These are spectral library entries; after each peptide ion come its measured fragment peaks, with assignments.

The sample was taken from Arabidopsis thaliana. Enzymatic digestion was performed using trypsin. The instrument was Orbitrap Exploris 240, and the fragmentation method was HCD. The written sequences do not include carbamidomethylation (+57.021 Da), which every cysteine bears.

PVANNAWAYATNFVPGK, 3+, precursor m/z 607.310
110.07 4
116.07 4
120.08 27 imm. F
129.10 12 y1-18
130.07 49
130.09 5 y1-17
136.08 93 imm. Y
147.11 14 y1
155.08 4 int. PG
159.09 84 imm. W
169.13 13 a2
170.06 3
173.09 5 int. AT
175.12 5
177.10 14
186.12 4 y2-18
187.09 10
197.13 6 b2
204.14 19 y2
205.10 9
207.11 10 int. AY-28
216.10 9 int. TN
226.57 3
226.60 9
234.12 4
235.11 7 int. AY
258.13 4 int. AW
268.17 4 b3
300.13 6 int. ANN
301.19 100 y3
301.23 3
318.18 5
363.17 6 int. TNF
371.17 5 int. ANNA
377.19 8
382.21 7 b4
400.26 9 y4
434.20 4 int. ATNF
479.23 6 b5-17
496.25 12 b5
533.25 4
550.26 14 b6-17
557.26 4
563.31 6
567.29 24 b6
605.30 4
661.37 4 y6
674.05 3
675.37 6
676.37 10
678.33 5
696.34 4
710.84 4
717.39 4
732.39 9
736.34 5 b7-17
753.37 4 b7
762.42 11 y7
807.39 10 b8-17
824.41 18 b8
833.46 7 y8
987.47 6 b9
996.52 7 y9
1067.55 7 y10
Confidence: very high